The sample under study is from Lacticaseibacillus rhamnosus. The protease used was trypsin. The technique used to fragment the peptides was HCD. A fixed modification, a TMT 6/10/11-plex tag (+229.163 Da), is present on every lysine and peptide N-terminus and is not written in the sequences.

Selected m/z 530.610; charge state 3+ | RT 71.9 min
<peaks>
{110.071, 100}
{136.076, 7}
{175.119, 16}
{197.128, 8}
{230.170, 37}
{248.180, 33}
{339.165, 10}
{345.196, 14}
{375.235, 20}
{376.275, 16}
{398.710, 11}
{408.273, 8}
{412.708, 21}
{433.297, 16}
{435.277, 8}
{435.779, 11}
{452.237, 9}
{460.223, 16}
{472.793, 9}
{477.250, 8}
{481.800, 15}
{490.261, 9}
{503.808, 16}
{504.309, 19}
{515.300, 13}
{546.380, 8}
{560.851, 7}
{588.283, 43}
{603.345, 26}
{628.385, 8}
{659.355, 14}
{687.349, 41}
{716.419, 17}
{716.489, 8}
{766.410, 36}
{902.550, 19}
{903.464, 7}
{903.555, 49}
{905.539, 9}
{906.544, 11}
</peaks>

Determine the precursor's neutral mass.
Taking the proton mass 1.00728 off the m/z and then multiplying by 3 gives 1588.808 Da.

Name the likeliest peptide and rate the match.
DDQVHYIDLSR - 99%

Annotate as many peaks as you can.
110.07  H immonium
588.28  b3
687.35  b4
230.17  intact tag
766.41  y6
603.35  y5
412.71  b5^2+
375.24  y3
175.12  y1
460.22  b2
345.20  b1
659.36  a4
452.24  y7^2+
490.26  y4
903.46  y7
136.08  Y immonium

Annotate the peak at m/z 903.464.
Peak m/z 903.464 -> y7: the last 7 residues (HYIDLSR), charge 1+.

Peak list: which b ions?
b1, b2, b3, b4 and b5.

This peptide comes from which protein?
Glycosyltransferase family 2 protein (HWN39_12720, A0A179Y4A7), residues 62 to 72; the same sequence is also encoded elsewhere (other genes: 2).

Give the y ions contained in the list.
y1, y3, y4, y5, y6 and y7.